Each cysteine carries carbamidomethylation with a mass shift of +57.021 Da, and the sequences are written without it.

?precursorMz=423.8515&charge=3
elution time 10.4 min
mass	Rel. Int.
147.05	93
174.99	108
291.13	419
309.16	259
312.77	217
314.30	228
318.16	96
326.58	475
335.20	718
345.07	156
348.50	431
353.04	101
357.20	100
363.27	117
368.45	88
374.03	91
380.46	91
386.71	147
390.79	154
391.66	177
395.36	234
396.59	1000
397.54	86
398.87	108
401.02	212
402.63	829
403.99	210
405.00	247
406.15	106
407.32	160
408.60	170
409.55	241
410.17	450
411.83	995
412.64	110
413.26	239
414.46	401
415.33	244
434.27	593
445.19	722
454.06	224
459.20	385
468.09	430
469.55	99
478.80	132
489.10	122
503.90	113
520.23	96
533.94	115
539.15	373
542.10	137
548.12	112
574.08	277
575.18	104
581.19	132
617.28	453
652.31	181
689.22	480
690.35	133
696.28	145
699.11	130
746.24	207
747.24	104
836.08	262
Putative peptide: KGQMEDM(ox)VCR [confident, 99%]
PTMs: oxidation on M7 | Precursor error: +1.2 ppm | Intensity explained: 31% | Cleavages seen: 7 of 9 | Protein match: Large ribosomal subunit assembly factor BipA (bipA, B2UQ24) | Location: 428-437 | Taxon: Akkermansia muciniphila | Observed mass: 1268.533 Da
Assigned peaks:
mz,ion
174.99,y1
335.20,y2
434.27,y3
581.19,y4
291.13,y4 2+
696.28,y5
348.50,y5 2+
413.26,y6 2+
478.80,y7 2+
314.30,b3
445.19,b4
689.22,b6
345.07,b6 2+
468.09,b8 2+
548.12,b9 2+
690.35,b6 13C

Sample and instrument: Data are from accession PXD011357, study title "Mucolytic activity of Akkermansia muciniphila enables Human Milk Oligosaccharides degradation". The analysed material came from Akkermansia muciniphila ATCC BAA-835. The sample: strain: Muc T (ATCC BAA-835); material: cells; genotype: wild type; medium: basal medium with 0.5% purified mucin; time: 15 h. Enzyme used for proteolysis: trypsin. Fragmentation: CID; instrument: LTQ Orbitrap. Fragment masses are of low resolution, good to about 0.5 m/z.